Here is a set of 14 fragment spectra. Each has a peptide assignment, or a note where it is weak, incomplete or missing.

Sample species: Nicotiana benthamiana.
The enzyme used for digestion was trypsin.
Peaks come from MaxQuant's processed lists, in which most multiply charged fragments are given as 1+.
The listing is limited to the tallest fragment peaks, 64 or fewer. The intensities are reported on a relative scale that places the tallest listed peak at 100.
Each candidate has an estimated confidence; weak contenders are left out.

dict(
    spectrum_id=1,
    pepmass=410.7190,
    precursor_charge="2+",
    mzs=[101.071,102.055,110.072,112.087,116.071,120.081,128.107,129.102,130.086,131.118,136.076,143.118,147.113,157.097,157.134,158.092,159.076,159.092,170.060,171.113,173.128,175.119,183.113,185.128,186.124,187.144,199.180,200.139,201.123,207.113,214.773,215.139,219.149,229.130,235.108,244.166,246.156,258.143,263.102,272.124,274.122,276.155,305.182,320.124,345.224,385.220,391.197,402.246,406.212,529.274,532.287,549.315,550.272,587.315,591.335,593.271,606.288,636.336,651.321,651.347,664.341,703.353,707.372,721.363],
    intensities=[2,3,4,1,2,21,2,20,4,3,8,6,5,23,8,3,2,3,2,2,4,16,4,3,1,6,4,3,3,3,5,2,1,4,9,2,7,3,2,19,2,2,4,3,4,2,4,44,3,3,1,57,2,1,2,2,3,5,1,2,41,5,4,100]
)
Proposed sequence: VGDFGVAR
Match probability: 99%
Modified residues: none | Elemental formula: C36H57N11O11 | Calculated mass: 819.4239 Da | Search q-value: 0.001 | Precursor neutral mass: 819.423 Da | Order not fixed by the main ion series: none
Interpreted peaks:
721.363  y(7)
549.315  y(5)
402.246  y(4)
664.341  y(6)
157.097  b(2)
120.081  immonium F
129.102  a(2)
272.124  b(3)
175.119  y(1)
235.108  DF-CO internal
246.156  y(2)
143.118  VA-CO internal
703.353  y(7)-H2O
345.224  y(3)
229.130  y(2)-NH3
320.124  GDF internal
158.092  y(1)-NH3
263.102  DF internal
385.220  y(4)-NH3
171.113  VA internal
532.287  y(5)-NH3
112.087  immonium R-NH3

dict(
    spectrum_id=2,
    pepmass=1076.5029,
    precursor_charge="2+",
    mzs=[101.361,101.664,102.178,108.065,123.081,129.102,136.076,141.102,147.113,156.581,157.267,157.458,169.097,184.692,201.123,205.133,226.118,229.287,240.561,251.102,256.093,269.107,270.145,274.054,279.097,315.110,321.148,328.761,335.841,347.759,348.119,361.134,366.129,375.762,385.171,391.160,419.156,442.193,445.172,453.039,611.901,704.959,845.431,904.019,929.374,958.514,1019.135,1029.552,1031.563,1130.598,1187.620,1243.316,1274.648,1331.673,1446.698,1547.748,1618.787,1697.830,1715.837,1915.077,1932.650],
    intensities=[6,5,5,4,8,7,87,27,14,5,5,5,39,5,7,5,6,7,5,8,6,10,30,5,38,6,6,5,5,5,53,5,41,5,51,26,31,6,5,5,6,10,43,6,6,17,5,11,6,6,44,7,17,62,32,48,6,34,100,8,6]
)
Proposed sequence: none found
Precursor neutral mass: 2150.991 Da

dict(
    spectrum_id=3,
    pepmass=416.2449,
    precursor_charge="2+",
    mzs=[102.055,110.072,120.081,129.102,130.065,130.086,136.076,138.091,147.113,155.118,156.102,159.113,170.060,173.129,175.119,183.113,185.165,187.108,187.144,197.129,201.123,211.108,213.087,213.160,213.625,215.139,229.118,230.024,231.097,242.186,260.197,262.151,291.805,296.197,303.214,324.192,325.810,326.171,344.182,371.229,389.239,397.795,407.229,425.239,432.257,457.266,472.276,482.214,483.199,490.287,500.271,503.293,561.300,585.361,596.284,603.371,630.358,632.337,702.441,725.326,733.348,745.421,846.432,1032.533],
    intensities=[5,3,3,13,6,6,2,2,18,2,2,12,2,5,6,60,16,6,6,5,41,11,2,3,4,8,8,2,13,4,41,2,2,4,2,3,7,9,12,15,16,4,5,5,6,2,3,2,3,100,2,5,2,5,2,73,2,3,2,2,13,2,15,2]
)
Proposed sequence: EVITELK
Match probability: 85%
Could also be: EVLTELK (10%)
I/L variants: identical fragment masses.
Modified residues: none | Elemental formula: C37H66N8O13 | Calculated mass: 830.4749 Da | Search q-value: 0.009 | Precursor neutral mass: 830.475 Da | Order not fixed by the main ion series: none
Interpreted peaks under the best match:
490.287  y(4)
603.371  y(5)
260.197  y(2)
201.123  a(2)
147.113  y(1)
185.165  VI-CO internal
389.239  y(3)
371.229  y(3)-H2O
129.102  y(1)-H2O
231.097  TE internal
344.182  ITE internal
211.108  b(2)-H2O
326.171  ITE-H2O internal
229.118  b(2)
215.139  IT internal
187.144  IT-CO internal
130.086  y(1)-NH3
102.055  a(1)
585.361  y(5)-H2O
197.129  IT-H2O internal
425.239  b(4)-H2O
242.186  y(2)-H2O
213.160  VI internal
324.192  b(3)-H2O
472.276  y(4)-H2O
457.266  ITEL internal
702.441  y(6)
213.087  TE-H2O internal

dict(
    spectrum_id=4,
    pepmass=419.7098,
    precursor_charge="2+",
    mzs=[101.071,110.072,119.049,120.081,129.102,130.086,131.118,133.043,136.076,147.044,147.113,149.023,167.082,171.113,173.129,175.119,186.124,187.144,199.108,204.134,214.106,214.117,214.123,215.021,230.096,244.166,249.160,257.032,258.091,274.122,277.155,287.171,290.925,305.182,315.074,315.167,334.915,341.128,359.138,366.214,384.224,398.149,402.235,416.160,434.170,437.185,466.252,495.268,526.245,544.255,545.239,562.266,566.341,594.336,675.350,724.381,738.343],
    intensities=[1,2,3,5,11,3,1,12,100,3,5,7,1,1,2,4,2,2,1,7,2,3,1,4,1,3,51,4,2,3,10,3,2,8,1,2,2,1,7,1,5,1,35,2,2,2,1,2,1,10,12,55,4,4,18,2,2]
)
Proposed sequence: YLC[Carbamidomethyl]PTGK
Match probability: 95%
Modified residues: carbamidomethylation on C3 | Elemental formula: C37H59N9O11S | Calculated mass: 837.4055 Da | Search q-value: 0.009 | Precursor neutral mass: 837.405 Da | Order not fixed by the main ion series: none
Interpreted peaks:
136.076  immonium Y
562.266  y(5)
249.160  a(2)
402.235  y(4)
675.350  y(6)
133.043  immonium C(cam)
545.239  y(5)-NH3
129.102  y(1)-H2O
544.255  y(5)-H2O
277.155  b(2)
305.182  y(3)
204.134  y(2)
359.138  C[Carbamidomethyl]PT internal
147.113  y(1)
384.224  y(4)-H2O
274.122  LC[Carbamidomethyl] internal
130.086  y(1)-NH3
287.171  y(3)-H2O
258.091  C[Carbamidomethyl]P internal
416.160  C[Carbamidomethyl]PTG internal
186.124  y(2)-H2O
437.185  b(3)
230.096  C[Carbamidomethyl]P-CO internal
171.113  PT-CO internal
341.128  C[Carbamidomethyl]PT-H2O internal
199.108  PT internal

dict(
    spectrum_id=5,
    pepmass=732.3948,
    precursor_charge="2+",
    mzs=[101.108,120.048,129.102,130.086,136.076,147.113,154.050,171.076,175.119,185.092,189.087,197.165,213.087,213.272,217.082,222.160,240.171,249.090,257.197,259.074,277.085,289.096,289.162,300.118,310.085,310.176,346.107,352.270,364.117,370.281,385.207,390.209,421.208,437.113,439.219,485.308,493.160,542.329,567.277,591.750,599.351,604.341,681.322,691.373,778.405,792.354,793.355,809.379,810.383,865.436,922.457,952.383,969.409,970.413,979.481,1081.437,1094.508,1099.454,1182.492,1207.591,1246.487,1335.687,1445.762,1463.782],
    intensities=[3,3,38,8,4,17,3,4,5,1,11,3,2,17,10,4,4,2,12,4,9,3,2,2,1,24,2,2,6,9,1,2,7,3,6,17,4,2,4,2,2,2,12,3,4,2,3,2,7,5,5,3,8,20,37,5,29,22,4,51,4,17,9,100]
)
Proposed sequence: KKLDGGSSSTLTNR
Match probability: 99%
Modified residues: none | Elemental formula: C59H106N20O23 | Calculated mass: 1462.7740 Da | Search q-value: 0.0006 | Source protein: Peptide-N4-(N-acetyl-beta- glucosaminyl)asparagine amidase A-like (LOC104220039, A0A1U7W3D8) | Residues: 500-513 | Precursor neutral mass: 1462.775 Da | Order not fixed by the main ion series: T10-L11
Interpreted peaks:
1463.782  precursor
1207.591  y(12)
979.481  y(10)
1094.508  y(11)
1335.687  y(13)
485.308  b(4)
257.197  b(2)
370.281  b(3)
865.436  y(8)
922.457  y(9)
175.119  y(1)
778.405  y(7)
240.171  b(2)-NH3
101.108  a(1)
691.373  y(6)
352.270  b(3)-H2O
289.162  y(2)
604.341  y(5)
542.329  b(5)
599.351  b(6)
390.209  y(3)

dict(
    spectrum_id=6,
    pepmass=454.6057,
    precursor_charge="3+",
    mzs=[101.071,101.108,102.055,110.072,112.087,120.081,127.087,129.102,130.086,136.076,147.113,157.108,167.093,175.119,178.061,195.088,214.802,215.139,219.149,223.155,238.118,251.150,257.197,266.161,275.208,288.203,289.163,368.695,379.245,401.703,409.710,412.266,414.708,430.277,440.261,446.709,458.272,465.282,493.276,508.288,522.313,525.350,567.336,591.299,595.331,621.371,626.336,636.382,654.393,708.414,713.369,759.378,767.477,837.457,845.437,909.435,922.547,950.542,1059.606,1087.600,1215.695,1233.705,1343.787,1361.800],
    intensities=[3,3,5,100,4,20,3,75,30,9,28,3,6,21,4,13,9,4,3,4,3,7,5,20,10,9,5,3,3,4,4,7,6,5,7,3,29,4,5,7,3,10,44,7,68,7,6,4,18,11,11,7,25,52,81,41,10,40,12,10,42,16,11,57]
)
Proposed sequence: RLTSHLELHKK
Match probability: 99%
Modified residues: none | Elemental formula: C60H104N20O16 | Calculated mass: 1360.7939 Da | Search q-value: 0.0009 | Source protein: Small ribosomal subunit protein uS15c (rps15, Q3C1P7) | Residues: 32-42 | Precursor neutral mass: 1360.795 Da | Order not fixed by the main ion series: R1-S4
Interpreted peaks:
110.072  immonium H
129.102  y(1)-H2O
595.331  b(5)
1361.800  precursor
837.457  b(7)
567.336  a(5)
1215.695  b(10)
950.542  b(8)
130.086  y(1)-NH3
458.272  b(4)
147.113  y(1)
767.477  y(6)
266.161  HK internal
654.393  y(5)
1059.606  a(9)
708.414  b(6)
525.350  y(4)
1087.600  b(9)
922.547  a(8)
275.208  y(2)
251.150  HL internal
440.261  b(4)-H2O
412.266  y(3)
508.288  ELHK internal
289.163  b(5)-H2O^2+
493.276  HLEL internal
102.055  immonium E
430.277  a(4)
257.197  y(2)-H2O
112.087  immonium R-NH3
636.382  y(5)-H2O
215.139  LT internal
223.155  HL-CO internal
379.245  LHK internal
101.108  immonium K
127.087  b(2)-NH3^2+

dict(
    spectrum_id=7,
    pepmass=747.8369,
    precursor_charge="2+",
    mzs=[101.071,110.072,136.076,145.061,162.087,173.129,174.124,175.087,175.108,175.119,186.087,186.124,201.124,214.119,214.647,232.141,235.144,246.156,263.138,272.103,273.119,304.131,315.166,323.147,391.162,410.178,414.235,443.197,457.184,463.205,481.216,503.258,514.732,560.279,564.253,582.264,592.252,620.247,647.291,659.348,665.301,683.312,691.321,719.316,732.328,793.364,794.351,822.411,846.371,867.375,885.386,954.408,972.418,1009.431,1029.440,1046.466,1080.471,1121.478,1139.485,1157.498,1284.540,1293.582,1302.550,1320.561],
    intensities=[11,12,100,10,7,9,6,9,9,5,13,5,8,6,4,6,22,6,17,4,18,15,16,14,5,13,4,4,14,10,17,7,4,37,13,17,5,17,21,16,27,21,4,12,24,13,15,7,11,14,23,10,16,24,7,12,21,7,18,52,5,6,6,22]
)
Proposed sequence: unidentified
Precursor neutral mass: 1493.659 Da

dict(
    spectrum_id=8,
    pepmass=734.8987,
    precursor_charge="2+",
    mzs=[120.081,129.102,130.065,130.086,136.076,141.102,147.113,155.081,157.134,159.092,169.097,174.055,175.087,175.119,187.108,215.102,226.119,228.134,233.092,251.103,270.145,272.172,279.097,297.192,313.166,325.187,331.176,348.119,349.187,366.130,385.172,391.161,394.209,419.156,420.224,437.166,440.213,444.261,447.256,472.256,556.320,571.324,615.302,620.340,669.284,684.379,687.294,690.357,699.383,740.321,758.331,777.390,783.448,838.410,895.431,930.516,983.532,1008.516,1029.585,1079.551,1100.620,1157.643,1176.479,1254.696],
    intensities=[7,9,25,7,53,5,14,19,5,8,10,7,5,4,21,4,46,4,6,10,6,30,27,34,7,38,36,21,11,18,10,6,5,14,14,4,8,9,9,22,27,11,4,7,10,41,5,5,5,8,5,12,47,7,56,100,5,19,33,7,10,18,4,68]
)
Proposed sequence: no reliable match
Precursor neutral mass: 1467.783 Da

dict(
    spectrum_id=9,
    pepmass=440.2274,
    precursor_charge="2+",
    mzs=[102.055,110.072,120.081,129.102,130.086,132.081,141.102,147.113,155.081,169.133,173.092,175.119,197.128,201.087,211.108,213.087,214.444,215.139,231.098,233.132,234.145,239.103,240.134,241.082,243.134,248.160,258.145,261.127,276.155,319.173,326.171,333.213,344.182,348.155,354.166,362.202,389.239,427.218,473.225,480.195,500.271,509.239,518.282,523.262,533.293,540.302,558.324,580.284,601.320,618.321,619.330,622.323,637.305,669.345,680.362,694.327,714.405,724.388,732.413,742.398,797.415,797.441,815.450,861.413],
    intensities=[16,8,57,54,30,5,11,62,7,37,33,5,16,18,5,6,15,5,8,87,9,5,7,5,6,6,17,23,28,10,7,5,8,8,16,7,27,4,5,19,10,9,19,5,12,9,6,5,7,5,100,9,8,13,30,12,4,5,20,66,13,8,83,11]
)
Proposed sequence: not identified
Precursor neutral mass: 878.440 Da

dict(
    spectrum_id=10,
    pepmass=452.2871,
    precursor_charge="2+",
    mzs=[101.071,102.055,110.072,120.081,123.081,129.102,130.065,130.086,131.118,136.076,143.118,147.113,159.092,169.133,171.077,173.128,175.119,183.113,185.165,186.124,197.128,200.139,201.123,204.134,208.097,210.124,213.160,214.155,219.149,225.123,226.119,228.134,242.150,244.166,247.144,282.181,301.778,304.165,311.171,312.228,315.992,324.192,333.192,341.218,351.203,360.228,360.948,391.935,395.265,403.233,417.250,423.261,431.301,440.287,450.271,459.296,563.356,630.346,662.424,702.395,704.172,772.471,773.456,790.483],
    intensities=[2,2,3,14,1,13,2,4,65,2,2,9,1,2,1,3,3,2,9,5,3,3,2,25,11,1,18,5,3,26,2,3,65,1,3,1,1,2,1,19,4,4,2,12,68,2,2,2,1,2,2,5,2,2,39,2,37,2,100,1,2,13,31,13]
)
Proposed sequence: LQVIVFGK
Match probability: 98%
Modified residues: none | Elemental formula: C44H74N10O10 | Calculated mass: 902.5589 Da | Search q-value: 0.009 | Precursor neutral mass: 902.560 Da | Order not fixed by the main ion series: none
Interpreted peaks:
662.424  y(6)
351.203  y(3)
242.150  b(2)
450.271  y(4)
563.356  y(5)
773.456  y(7)-NH3
225.123  b(2)-NH3
204.134  y(2)
312.228  VIV internal
213.160  VI internal
120.081  immonium F
129.102  y(1)-H2O
790.483  y(7)
341.218  b(3)
147.113  y(1)
185.165  VI-CO internal
186.124  y(2)-H2O
214.155  a(2)
324.192  b(3)-NH3
130.086  y(1)-NH3
247.144  VF internal
228.134  QV internal
200.139  QV-CO internal
219.149  VF-CO internal
417.250  IVFG internal
360.228  IVF internal
304.165  VFG internal
440.287  QVIV internal
333.192  y(3)-H2O
101.071  immonium Q
459.296  VIVF internal
282.181  y(5)^2+

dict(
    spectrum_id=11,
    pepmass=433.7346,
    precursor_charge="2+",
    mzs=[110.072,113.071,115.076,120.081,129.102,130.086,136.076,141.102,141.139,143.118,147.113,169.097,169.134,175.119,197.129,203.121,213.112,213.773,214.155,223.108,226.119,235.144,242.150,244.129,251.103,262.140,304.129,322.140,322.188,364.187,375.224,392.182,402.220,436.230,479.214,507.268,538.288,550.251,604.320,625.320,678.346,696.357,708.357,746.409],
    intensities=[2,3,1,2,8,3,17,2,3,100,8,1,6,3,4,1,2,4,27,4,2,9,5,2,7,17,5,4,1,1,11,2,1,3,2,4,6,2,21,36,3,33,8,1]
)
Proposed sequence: unknown
Precursor neutral mass: 865.455 Da

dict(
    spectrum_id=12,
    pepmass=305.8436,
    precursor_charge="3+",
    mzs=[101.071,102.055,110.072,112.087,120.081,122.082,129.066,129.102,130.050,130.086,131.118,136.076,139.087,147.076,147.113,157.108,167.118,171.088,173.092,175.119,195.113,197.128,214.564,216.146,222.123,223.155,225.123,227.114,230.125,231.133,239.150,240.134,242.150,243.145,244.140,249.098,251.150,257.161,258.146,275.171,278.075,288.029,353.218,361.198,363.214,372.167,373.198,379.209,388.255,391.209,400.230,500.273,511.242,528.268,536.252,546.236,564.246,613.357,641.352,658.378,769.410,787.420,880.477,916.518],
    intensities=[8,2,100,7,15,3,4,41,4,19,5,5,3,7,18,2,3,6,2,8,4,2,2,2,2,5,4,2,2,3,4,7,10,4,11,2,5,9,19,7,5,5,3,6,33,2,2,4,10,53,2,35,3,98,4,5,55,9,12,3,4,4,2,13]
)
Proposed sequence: RSFHIQK
Match probability: 40%
Could also be: RSFHLQK (40%)
I/L variants: identical fragment masses.
Precursor neutral mass: 914.509 Da
Interpreted peaks under the best match:
110.072  immonium H
528.268  b(4)
391.209  b(3)
129.102  y(1)-H2O
500.273  a(4)
363.214  a(3)
130.086  y(1)-NH3
258.146  y(2)-NH3
147.113  y(1)
120.081  immonium F
641.352  b(5)
244.140  b(2)
242.150  IQ internal
388.255  y(3)
613.357  a(5)
257.161  y(2)-H2O
101.071  immonium Q
112.087  immonium R-NH3
275.171  y(2)
223.155  HI-CO internal
251.150  HI internal
769.410  b(6)
379.209  HIQ internal
511.242  b(4)-NH3
216.146  a(2)
373.198  b(3)-H2O
372.167  SFH internal
227.114  b(2)-NH3

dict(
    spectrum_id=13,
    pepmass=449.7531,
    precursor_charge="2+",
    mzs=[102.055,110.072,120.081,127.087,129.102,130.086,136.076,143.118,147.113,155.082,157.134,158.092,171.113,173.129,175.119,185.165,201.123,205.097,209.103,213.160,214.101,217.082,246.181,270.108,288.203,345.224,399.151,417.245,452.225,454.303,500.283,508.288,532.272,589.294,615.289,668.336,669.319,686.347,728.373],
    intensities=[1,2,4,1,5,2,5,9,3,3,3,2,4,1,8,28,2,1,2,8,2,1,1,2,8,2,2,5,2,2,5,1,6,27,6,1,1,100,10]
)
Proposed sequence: LVPGDELR
Match probability: 95%
Modified residues: none | Elemental formula: C39H67N11O13 | Calculated mass: 897.4920 Da | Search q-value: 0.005 | Precursor neutral mass: 897.492 Da | Order not fixed by the main ion series: L1-V2
Interpreted peaks:
686.347  y(6)
185.165  a(2)
589.294  y(5)
288.203  y(2)
213.160  b(2)
175.119  y(1)
532.272  y(4)
417.245  y(3)
155.082  PG internal
399.151  PGDE internal
270.108  PGD internal
158.092  y(1)-NH3
669.319  y(6)-NH3
127.087  PG-CO internal
668.336  y(6)-H2O
102.055  immonium E

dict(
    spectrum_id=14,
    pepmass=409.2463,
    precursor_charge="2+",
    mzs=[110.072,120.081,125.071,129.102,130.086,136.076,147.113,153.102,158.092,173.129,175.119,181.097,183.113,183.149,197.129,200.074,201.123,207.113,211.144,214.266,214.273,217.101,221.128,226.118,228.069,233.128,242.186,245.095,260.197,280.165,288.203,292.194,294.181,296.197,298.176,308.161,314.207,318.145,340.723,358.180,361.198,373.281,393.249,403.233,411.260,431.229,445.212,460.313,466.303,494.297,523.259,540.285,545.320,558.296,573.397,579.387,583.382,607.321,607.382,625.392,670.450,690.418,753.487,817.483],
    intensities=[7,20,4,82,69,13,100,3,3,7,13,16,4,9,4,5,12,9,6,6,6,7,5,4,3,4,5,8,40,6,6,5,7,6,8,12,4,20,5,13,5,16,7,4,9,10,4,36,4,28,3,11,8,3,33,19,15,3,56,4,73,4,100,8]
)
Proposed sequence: M[Oxidation]PISLLK
Match probability: 98%
Modified residues: oxidation on M1 | Elemental formula: C37H68N8O10S | Calculated mass: 816.4779 Da | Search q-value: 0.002 | Precursor neutral mass: 816.478 Da | Order not fixed by the main ion series: none
Interpreted peaks:
147.113  y(1)
129.102  y(1)-H2O
670.450  y(6)
130.086  y(1)-NH3
607.382  b(6)-CH4SO
260.197  y(2)
460.313  y(4)
573.397  y(5)
494.297  b(5)-CH4SO
373.281  y(3)
181.097  b(2)-CH4SO
358.180  b(3)
201.123  IS internal
540.285  b(5)-H2O
411.260  PISL internal
183.149  PI-CO internal
245.095  b(2)
298.176  PIS internal
817.483  precursor
294.181  b(3)-CH4SO
173.129  IS-CO internal
217.101  a(2)
211.144  PI internal
296.197  ISL-H2O internal
280.165  PIS-H2O internal
242.186  y(2)-H2O
314.207  ISL internal
183.113  IS-H2O internal
445.212  b(4)
558.296  b(5)